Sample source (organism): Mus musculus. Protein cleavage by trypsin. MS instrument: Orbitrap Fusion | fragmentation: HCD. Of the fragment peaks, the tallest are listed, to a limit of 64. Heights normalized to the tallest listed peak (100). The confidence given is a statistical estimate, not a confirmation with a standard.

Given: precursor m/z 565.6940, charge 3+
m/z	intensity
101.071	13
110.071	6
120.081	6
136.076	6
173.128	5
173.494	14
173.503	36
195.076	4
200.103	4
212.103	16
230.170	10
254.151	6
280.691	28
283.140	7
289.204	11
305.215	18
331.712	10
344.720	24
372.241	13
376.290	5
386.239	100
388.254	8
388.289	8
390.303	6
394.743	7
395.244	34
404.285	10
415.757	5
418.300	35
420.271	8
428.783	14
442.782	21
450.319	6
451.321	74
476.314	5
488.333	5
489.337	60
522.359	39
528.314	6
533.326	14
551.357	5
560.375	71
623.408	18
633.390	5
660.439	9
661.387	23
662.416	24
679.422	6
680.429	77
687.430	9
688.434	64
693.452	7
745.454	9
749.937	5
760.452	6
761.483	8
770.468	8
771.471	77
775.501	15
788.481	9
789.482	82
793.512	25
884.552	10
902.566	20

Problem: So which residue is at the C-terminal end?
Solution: The residue is lysine (K).

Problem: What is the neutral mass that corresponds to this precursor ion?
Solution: A neutral mass of 1694.060 Da follows from (m/z − 1.00728) × 3.

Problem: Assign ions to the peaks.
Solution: immonium Q (101.071), int(AQ) (200.103), whole tag (305.215), y4-H2O++ (331.712), y5-H2O++ (388.254), a1 (390.303), b1 (418.300), y1 (451.321), b2 (489.337), y2 (522.359), b3 (560.375), y3 (623.408), a4 (660.439), y4-H2O (662.416), y4 (680.429), b4 (688.434), a5 (761.483), b5-H2O (771.471), y5-H2O (775.501), b5 (789.482), y5 (793.512), b6-H2O (884.552), b6 (902.566)

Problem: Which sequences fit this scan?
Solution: [+304.2071]-IAAQTLLGTAK[+304.2071]
Estimated probability: 0.99

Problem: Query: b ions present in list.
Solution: b1, b2, b3, b4, b5 and b6.

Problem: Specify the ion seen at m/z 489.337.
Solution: The m/z 489.337 peak is b2, meaning the first 2 residues (IA), charge 1+.

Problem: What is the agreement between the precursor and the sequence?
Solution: Error in ppm: +0.8 (calculated m/z 565.6935).

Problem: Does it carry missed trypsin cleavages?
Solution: No site was missed.